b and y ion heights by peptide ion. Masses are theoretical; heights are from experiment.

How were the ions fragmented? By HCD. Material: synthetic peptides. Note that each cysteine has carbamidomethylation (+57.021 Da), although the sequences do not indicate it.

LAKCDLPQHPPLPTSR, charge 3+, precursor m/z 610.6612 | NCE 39
```
1129.61 / 126 = y10
1032.56 / 37 = y9
926.48 / 29 = b8
904.50 / 118 = y8
767.44 / 999 = y7
759.38 / 50 = y13^2
701.37 / 93 = b6
670.39 / 605 = y6
629.32 / 29 = b11^2
621.85 / 30 = y11^2
588.28 / 62 = b5
573.34 / 103 = y5
565.31 / 66 = y10^2
532.27 / 25 = b9^2
473.25 / 35 = b4
460.25 / 330 = y4
452.75 / 74 = y8^2
384.22 / 320 = y7^2
335.70 / 51 = y6^2
262.15 / 36 = y2
230.63 / 27 = y4^2
185.13 / 66 = b2
175.12 / 241 = y1
```

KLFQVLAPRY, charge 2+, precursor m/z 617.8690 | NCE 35
```
1106.64 / 410 = y9
993.55 / 999 = y8
846.48 / 452 = y7
800.50 / 33 = b7
729.47 / 28 = b6
718.42 / 488 = y6
619.36 / 575 = y5
616.38 / 41 = b5
527.33 / 24 = b9^2
517.31 / 21 = b4
506.27 / 311 = y4
435.24 / 189 = y3
338.18 / 14 = y2
242.19 / 126 = b2
182.08 / 67 = y1
```

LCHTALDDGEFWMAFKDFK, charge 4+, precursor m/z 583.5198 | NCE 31
```
1259.54 / 59 = b11
1219.60 / 88 = y9
1112.47 / 159 = b10
1072.53 / 233 = y8
983.43 / 79 = b9
926.40 / 179 = b8
886.45 / 567 = y7
874.90 / 55 = y14^2
818.36 / 289 = y13^2
811.38 / 108 = b7
760.85 / 212 = y12^2
755.41 / 556 = y6
740.00 / 15 = y18^3
723.31 / 16 = b12^2
703.33 / 315 = y11^2
696.35 / 174 = b6
684.37 / 275 = y5
674.82 / 52 = y10^2
630.27 / 12 = b11^2
610.30 / 350 = y9^2
556.74 / 18 = b10^2
536.77 / 180 = y8^2
512.23 / 148 = b4
492.22 / 43 = b9^2
463.71 / 76 = b8^2
443.73 / 86 = y7^2
411.18 / 160 = b3
409.21 / 181 = y3
407.20 / 43 = y9^3
406.19 / 123 = b7^2
378.21 / 37 = y6^2
348.68 / 20 = b6^2
342.69 / 12 = y5^2
294.18 / 999 = y2
292.14 / 158 = b5^2
274.12 / 20 = b2
256.62 / 61 = b4^2
206.09 / 9 = b3^2
147.11 / 257 = y1
```

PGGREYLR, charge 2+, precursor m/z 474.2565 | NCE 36
```
773.39 / 182 = b7
660.31 / 59 = b6
580.31 / 67 = y4
451.27 / 172 = y3
368.20 / 64 = b4
288.20 / 408 = y2
175.12 / 999 = y1
155.08 / 62 = b2
```

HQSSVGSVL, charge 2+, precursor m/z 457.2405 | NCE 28
```
782.38 / 343 = b8
683.31 / 999 = b7
596.28 / 297 = b6
539.26 / 179 = b5
440.19 / 113 = b4
353.16 / 36 = b3
342.16 / 103 = b7^2
298.64 / 41 = b6^2
270.13 / 31 = b5^2
266.12 / 154 = b2
231.17 / 194 = y2
132.10 / 552 = y1
```

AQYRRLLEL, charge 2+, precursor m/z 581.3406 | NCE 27
```
519.27 / 57 = b4
515.79 / 999 = b8^2
481.79 / 73 = y7^2
451.27 / 171 = b7^2
394.73 / 94 = b6^2
338.19 / 66 = b5^2
261.14 / 128 = y2
200.10 / 227 = b2
132.10 / 107 = y1
```

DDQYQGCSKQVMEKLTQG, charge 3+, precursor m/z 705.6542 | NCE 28
```
942.95 / 142 = y16^2
905.48 / 247 = y8
878.92 / 939 = y15^2
806.41 / 745 = y7
797.39 / 761 = y14^2
733.36 / 939 = y13^2
675.37 / 459 = y6
624.83 / 115 = y11^2
581.32 / 105 = y10^2
546.32 / 160 = y5
522.18 / 340 = b4
359.12 / 999 = b3
305.15 / 151 = y3
231.06 / 523 = b2
204.10 / 244 = y2
```

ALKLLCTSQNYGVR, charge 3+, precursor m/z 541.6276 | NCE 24
```
1197.57 / 6 = y10
1129.60 / 37 = b10
1084.48 / 18 = y9
1015.56 / 40 = b9
924.45 / 142 = y8
887.50 / 85 = b8
823.41 / 342 = y7
800.47 / 152 = b7
776.42 / 45 = y13^2
736.37 / 664 = y6
719.88 / 451 = y12^2
699.42 / 231 = b6
655.83 / 33 = y11^2
646.84 / 63 = b11^2
608.32 / 999 = y5
599.29 / 43 = y10^2
565.31 / 76 = b10^2
542.75 / 291 = y9^2
539.39 / 467 = b5
508.28 / 34 = b9^2
494.27 / 516 = y4
462.73 / 81 = y8^2
444.25 / 48 = b8^2
426.31 / 160 = b4
412.21 / 102 = y7^2
400.74 / 80 = b7^2
368.69 / 100 = y6^2
350.21 / 126 = b6^2
331.21 / 486 = y3
313.22 / 49 = b3
304.66 / 44 = y5^2
274.19 / 49 = y2
270.20 / 5 = b5^2
247.64 / 30 = y4^2
185.13 / 189 = b2
175.12 / 114 = y1
```

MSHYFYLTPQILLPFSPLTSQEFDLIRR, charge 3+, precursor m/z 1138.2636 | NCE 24
```
1607.83 / 59 = b13
1529.33 / 146 = y25^2
1447.79 / 319 = y24^2
1381.66 / 34 = b11
1374.26 / 285 = y23^2
1292.73 / 302 = y22^2
1236.19 / 450 = y21^2
1185.66 / 999 = y20^2
1073.11 / 26 = y18^2
1043.47 / 373 = b8
1016.56 / 73 = y17^2
960.02 / 62 = y16^2
942.42 / 273 = b7
903.48 / 265 = y15^2
829.33 / 245 = b6
781.42 / 36 = y13^2
737.90 / 50 = y12^2
666.27 / 290 = b5
582.31 / 18 = y9^2
557.39 / 51 = y4
519.20 / 304 = b4
410.25 / 18 = y6^2
356.14 / 245 = b3
279.20 / 16 = y4^2
175.12 / 30 = y1
```

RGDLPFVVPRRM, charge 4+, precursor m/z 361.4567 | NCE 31
```
559.31 / 29 = y4
501.29 / 420 = y8^2
452.76 / 582 = y7^2
442.24 / 333 = b4
379.23 / 263 = y6^2
334.53 / 85 = y8^3
329.69 / 47 = y5^2
329.16 / 999 = b3
306.16 / 15 = y2
280.16 / 36 = y4^2
214.13 / 24 = b2
150.06 / 23 = y1
```